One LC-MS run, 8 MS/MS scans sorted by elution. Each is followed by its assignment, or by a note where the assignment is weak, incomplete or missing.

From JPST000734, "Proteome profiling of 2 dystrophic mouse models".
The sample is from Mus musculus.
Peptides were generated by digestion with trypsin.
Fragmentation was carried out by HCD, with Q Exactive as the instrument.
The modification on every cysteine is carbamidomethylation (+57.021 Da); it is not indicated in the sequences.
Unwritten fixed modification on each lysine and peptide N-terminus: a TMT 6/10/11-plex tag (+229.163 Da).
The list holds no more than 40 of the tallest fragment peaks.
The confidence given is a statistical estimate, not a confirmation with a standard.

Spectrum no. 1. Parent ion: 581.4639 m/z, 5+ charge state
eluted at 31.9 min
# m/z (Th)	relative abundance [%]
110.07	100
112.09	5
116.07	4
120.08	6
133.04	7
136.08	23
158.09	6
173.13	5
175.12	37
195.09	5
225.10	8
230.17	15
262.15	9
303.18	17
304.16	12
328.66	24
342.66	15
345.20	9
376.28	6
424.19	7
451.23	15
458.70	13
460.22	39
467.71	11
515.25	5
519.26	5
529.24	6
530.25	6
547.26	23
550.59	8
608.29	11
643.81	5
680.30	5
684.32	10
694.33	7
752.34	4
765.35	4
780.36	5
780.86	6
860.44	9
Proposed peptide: none found

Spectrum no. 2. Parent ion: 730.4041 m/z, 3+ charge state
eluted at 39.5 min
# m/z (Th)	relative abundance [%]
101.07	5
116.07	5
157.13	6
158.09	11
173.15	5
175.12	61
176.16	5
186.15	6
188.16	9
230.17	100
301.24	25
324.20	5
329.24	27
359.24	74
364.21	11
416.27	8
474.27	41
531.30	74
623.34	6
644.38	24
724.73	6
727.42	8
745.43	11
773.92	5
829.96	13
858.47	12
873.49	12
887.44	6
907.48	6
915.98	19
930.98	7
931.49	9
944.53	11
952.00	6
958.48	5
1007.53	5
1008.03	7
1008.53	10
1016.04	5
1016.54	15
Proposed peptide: VSDLTQAANKNN[+0.9840]DALR
Confidence: 0.90
Other contenders: none
Modifications: deamidation on N12 | Error: +2.3 ppm | Protein match: Desmin (Des, P31001) | Taxon: Mus musculus
Peak assignments:
tag ion: 230.17
b_3+: 531.30
y_3+: 359.24
y_1+: 175.12
y_4+: 474.27
b_1+: 329.24
a_1+: 301.24
b_4+: 644.38
b_13++: 915.98
y_13++: 829.96
b_6+: 873.49
b_12++: 858.47
b_5+: 745.43
y_1-NH3+: 158.09
b_7+: 944.53
y_15++ M+1: 931.49
b_5-H2O+: 727.42
b_2+: 416.27
y_15++: 930.98
precursor-NH3+++: 724.73
b_13-NH3++: 907.48
y_9++: 623.34
Q immonium: 101.07

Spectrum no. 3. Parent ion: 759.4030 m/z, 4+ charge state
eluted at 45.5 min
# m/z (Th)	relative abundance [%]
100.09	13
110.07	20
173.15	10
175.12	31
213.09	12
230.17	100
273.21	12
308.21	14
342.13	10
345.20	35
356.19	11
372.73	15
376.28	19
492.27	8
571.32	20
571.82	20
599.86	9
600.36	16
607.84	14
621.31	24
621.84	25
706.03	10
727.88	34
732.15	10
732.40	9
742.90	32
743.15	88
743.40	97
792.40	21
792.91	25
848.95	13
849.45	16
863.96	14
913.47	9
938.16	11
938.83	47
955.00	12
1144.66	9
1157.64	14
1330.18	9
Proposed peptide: DFEYKTPDELQTAVEEM[+15.9949]KR with an M+2 precursor
Confidence: 0.95
Other contenders: none
Modifications: oxidation on M17 | Protein match: Dystrophin (Dmd, P11531) | Taxon: Mus musculus
Peak assignments:
tag ion: 230.17
precursor-CH4SO++++ M+2: 743.40
precursor-CH4SO++++ M+1: 743.15
b_1+: 345.20
b_8++: 727.88
precursor-CH4SO++++: 742.90
y_1+: 175.12
b_9++ M+1: 792.91
b_6++: 621.84
b_3+: 621.31
b_9++: 792.40
b_5++ M+1: 571.82
b_5++: 571.32
b_10++ M+1: 849.45
b_10++: 848.95
int PDE: 342.13
y_8-CH4SO+: 1144.66
b_2+: 492.27

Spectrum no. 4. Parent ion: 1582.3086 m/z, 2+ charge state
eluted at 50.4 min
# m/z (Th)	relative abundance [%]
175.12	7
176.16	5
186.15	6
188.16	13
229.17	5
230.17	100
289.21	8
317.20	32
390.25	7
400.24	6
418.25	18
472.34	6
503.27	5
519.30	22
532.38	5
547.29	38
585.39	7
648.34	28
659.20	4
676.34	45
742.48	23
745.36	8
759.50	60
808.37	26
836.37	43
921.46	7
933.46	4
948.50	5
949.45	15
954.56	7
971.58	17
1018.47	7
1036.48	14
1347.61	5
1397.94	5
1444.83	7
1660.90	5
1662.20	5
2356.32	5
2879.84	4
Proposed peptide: STEECLSYFGVSETTGLTPDQVKR with an M+1 precursor
Confidence: 0.99
Other contenders: none
Modifications: only the fixed ones | Protein match: Sarcoplasmic/endoplasmic reticulum calcium ATPase 1 (Atp2a1, Q8R429) | Taxon: Mus musculus
Peak assignments:
tag ion: 230.17
y_4+: 759.50
b_4+: 676.34
b_5+: 836.37
b_3+: 547.29
b_1+: 317.20
a_4+: 648.34
a_5+: 808.37
y_4-NH3+: 742.48
a_3+: 519.30
b_2+: 418.25
y_6+: 971.58
b_6+: 949.45
b_7+: 1036.48
a_1+: 289.21
y_1+: 175.12
y_6-NH3+: 954.56
a_6+: 921.46
int QVK: 585.39
a_2+: 390.25
b_7-H2O+: 1018.47
y_11+: 1444.83
b_2-H2O+: 400.24
y_2+: 532.38
y_13+: 1660.90

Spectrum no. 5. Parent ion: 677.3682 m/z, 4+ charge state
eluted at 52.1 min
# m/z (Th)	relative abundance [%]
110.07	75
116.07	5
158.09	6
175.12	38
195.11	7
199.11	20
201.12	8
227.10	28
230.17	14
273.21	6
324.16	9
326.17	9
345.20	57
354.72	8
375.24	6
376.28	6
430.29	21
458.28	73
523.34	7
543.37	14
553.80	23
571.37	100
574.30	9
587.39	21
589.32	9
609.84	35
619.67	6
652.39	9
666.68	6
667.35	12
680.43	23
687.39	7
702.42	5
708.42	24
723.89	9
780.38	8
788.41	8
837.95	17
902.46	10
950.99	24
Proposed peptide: DILHPPEVELDVTCRDVITVR with an M+1 precursor
Confidence: 0.99
Other contenders: none
Modifications: only the fixed ones | Protein match: Titin (Ttn, A2ASS6) | Taxon: Mus musculus
Peak assignments:
b_3+: 571.37
H immonium: 110.07
b_2+: 458.28
b_1+: 345.20
y_1+: 175.12
y_10++: 609.84
int PE: 227.10
b_4+: 708.42
y_16++: 950.99
a_4+: 680.43
y_5+: 587.39
a_2+: 430.29
int PE-CO: 199.11
y_14++: 837.95
a_3+: 543.37
tag ion: 230.17
y_11++: 667.35
y_15++: 902.46
int PEV: 326.17
y_12++: 723.89
int PPE: 324.16
b_4++: 354.72
y_13++: 788.41
int VT: 201.12
int PP: 195.11
y_1-NH3+: 158.09
y_3+: 375.24
y_17+++: 666.68
y_6+: 702.42

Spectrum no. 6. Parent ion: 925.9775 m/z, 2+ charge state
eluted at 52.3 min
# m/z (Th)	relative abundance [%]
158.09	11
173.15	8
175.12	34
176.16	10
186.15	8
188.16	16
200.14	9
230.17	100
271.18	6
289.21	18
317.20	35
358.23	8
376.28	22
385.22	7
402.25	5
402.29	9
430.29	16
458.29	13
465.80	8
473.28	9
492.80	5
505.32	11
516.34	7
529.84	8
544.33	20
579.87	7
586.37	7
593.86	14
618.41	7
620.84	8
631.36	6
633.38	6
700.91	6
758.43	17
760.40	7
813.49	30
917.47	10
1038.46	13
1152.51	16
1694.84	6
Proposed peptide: SLNSEM[+31.9898]DNILANLR
Confidence: 0.90
Other contenders: none
Modifications: dioxidation on M6 | Error: -0.1 ppm | Protein match: Trifunctional enzyme subunit alpha, mitochondrial (Hadha, Q8BMS1) | Taxon: Mus musculus
Peak assignments:
tag ion: 230.17
b_1+: 317.20
y_1+: 175.12
y_7+: 813.49
b_3+: 544.33
a_1+: 289.21
b_2+: 430.29
b_8+: 1152.51
b_7+: 1038.46
y_1-NH3+: 158.09
precursor-NH3++: 917.47
a_2+: 402.29
y_4+: 473.28
b_5+: 760.40
y_3-NH3+: 385.22
y_5+: 586.37
a_3+: 516.34
b_4+: 631.36
y_2-NH3+: 271.18
y_3+: 402.25

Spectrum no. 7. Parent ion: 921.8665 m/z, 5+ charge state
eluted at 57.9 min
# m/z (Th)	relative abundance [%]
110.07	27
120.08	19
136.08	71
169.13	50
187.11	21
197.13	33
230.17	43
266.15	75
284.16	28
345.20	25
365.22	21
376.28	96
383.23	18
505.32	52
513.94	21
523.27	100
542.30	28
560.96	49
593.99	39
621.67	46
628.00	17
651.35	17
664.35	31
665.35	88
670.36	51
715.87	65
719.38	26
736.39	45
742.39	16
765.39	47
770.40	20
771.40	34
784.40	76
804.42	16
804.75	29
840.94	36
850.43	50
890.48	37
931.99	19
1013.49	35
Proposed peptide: DHEKDAFEHIVTQFSSVPVSVVSDSYDIYNACEK with an M+2 precursor
Confidence: 0.90
Other contenders: none
Modifications: only the fixed ones | Protein match: Nicotinamide phosphoribosyltransferase (Nampt, Q99KQ4) | Taxon: Mus musculus
Peak assignments:
b_9+++: 523.27
y_1+: 376.28
y_3+: 665.35
b_9++: 784.40
int SVP-H2O: 266.15
Y immonium: 136.08
b_8++: 715.87
y_2+: 505.32
b_13+++: 670.36
int VP-CO: 169.13
y_5+: 850.43
b_10+++: 560.96
y_4+: 736.39
tag ion: 230.17
b_11+++: 593.99
b_11++: 890.48
b_10++: 840.94
y_6+: 1013.49
int VP: 197.13
int SVP: 284.16
b_5++: 542.30
H immonium: 110.07
b_14+++: 719.38
b_1+: 345.20
int SV: 187.11
b_12-H2O++: 931.99
F immonium: 120.08
int SVPV: 383.23
b_7++: 651.35

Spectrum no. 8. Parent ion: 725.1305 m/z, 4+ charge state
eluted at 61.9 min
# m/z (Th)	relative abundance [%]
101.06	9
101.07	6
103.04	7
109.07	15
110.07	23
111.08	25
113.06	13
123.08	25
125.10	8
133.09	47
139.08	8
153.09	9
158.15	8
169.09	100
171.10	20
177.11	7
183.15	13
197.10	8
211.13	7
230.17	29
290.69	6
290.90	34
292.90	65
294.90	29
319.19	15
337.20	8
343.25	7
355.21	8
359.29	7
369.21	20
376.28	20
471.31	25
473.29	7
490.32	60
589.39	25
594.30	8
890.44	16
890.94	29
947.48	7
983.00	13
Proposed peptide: IQHELEEAEER[+0.9840]ADIAESQVNK
Confidence: 0.10
Other contenders: LQHELEEAEER[+0.9840]ADIAESQVNK (confidence 0.10)
Peak assignments under the best match:
y_2+: 490.32
tag ion: 230.17
b_13++: 890.94
b_2+: 471.31
y_3+: 589.39
H immonium: 110.07
y_1+: 376.28
b_4++: 369.21
b_15++: 983.00
b_13+++: 594.30
y_2-NH3+: 473.29
b_1+: 343.25
b_14++: 947.48
Q immonium: 101.07